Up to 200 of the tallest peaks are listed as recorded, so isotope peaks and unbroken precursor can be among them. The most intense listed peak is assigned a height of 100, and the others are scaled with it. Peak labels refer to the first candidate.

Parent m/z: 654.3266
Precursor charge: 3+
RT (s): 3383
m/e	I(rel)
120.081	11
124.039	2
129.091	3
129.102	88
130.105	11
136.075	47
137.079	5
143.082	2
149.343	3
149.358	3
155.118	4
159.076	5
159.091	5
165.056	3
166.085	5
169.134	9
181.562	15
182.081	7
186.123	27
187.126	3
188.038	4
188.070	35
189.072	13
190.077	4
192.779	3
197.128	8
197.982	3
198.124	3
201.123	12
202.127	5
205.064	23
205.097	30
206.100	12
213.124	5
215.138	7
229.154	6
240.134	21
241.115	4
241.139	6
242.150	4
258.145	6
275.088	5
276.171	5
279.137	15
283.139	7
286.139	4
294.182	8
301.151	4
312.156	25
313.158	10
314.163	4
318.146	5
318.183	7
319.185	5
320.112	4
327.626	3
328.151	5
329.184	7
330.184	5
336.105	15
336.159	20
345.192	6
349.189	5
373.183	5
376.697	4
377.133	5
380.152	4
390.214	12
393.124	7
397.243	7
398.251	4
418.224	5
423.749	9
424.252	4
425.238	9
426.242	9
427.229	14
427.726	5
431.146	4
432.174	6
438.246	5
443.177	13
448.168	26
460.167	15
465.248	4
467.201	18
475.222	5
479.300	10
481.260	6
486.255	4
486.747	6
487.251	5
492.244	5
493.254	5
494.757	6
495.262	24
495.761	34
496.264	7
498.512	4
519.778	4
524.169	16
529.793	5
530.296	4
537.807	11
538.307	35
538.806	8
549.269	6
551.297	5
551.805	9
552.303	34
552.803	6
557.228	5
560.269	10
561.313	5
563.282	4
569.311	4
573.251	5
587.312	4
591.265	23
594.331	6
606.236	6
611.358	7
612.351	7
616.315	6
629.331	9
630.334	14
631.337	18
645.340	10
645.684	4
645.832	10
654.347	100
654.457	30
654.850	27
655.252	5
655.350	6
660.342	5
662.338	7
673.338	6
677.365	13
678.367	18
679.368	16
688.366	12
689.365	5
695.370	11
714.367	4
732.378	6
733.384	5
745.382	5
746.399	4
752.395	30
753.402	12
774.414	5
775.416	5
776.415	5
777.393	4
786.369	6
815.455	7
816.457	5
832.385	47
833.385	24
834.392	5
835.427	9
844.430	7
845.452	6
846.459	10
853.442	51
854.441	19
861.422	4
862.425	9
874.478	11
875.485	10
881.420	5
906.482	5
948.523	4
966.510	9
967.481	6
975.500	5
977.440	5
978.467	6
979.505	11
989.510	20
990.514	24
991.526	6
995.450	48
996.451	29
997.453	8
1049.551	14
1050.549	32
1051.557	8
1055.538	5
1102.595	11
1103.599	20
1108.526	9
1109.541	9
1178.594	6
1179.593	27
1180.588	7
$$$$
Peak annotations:
y1 +F: 166.085
y2 +K: 294.182
y4 +GK: 479.300
y5 +D: 594.331
y6 +T: 695.370
y7 +G: 752.395
y7²⁺: 376.697
y8 +T: 853.442
y8²⁺: 427.229
y9 +L: 966.510
y12²⁺ +TDY: 673.338
y14²⁺ +PE: 786.369
b2 +KF: 276.171
b3 +N: 390.214
b5 +PE: 616.315
b7 +TD: 832.385
b8 +Y: 995.450
b9 +L: 1108.526
y6-H2O: 677.365
y8-H2O: 835.427
y8-H2O²⁺: 418.224
y9-H2O: 948.523
y14-H2O²⁺: 777.393
b3-NH3: 373.183
b8-H2O: 977.440
int(DGK): 301.151
int(PET): 328.151
int(PETD): 443.177
imm(F): 120.081
imm(Y): 136.075
imm(Y) 13C: 137.079
y7 13C: 753.402
b7 13C: 833.385
b7 13C2: 834.392
y8 13C: 854.441
b8 13C: 996.451
b8 13C2: 997.453
Interpretation: KFNPETDYLTGTDGKKF
P(correct): 99%
Modified residues: none
Formula: C89H133N21O29
Cleavages seen: 12 of 16
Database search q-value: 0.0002
From protein: Aconitate hydratase, mitochondrial (ACO2, Q99798)
Species: Homo sapiens
Residues whose order the peaks leave open: K1-F2, P4-E5, T6-D7, G14-K15

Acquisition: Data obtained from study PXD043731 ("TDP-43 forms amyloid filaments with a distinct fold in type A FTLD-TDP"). Organism of origin: Homo sapiens. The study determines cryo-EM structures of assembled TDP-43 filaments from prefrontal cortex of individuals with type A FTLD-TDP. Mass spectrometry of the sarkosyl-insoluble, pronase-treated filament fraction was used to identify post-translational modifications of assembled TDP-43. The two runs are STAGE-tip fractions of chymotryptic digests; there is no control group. For digestion, chymotrypsin was used. Tandem mass spectra were obtained on Orbitrap Eclipse by means of HCD fragmentation.